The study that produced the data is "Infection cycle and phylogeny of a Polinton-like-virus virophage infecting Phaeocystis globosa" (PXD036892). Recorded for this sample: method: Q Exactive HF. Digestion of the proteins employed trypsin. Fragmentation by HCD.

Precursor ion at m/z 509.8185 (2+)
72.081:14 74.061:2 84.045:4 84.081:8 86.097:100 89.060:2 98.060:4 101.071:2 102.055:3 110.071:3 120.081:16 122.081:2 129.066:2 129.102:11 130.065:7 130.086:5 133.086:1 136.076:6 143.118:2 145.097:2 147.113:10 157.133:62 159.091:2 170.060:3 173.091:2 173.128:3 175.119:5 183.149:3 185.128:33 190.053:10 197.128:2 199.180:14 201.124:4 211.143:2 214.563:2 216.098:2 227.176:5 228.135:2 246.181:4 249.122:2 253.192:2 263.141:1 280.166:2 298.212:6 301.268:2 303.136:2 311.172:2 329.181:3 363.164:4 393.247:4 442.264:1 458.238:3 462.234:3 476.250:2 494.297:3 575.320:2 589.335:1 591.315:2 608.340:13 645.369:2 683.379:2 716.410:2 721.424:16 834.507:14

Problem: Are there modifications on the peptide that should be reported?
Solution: No modification to report.

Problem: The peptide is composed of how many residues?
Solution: 9 amino acid residues.

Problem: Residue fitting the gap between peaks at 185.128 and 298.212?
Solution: The gap comes to 113.084. The residue that fits is leucine or isoleucine (L/I), residue mass 113.084.

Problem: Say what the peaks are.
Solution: {"y1+": 147.113, "y2+": 246.181, "y3+": 393.247, "y4+": 494.297, "y5+": 608.340, "y6+": 721.424, "y7+": 834.507, "b2+": 185.128, "b3+": 298.212, "y1-H2O+": 129.102, "y1-NH3+": 130.086, "y5-NH3+": 591.315, "a2+": 157.133, "internal LL-CO": 199.180, "internal NT": 216.098, "internal LL": 227.176, "internal LN": 228.135, "internal TF": 249.122, "internal LNT-H2O": 311.172, "internal LNT": 329.181, "internal NTF": 363.164, "internal LLNT": 442.264, "internal NTFV": 462.234, "internal LNTF": 476.250, "imm V": 72.081, "imm T": 74.061, "imm K-NH3": 84.081, "imm L/I": 86.097, "imm F": 120.081}

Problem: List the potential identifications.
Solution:
* ALLLNTFVK, probability 99%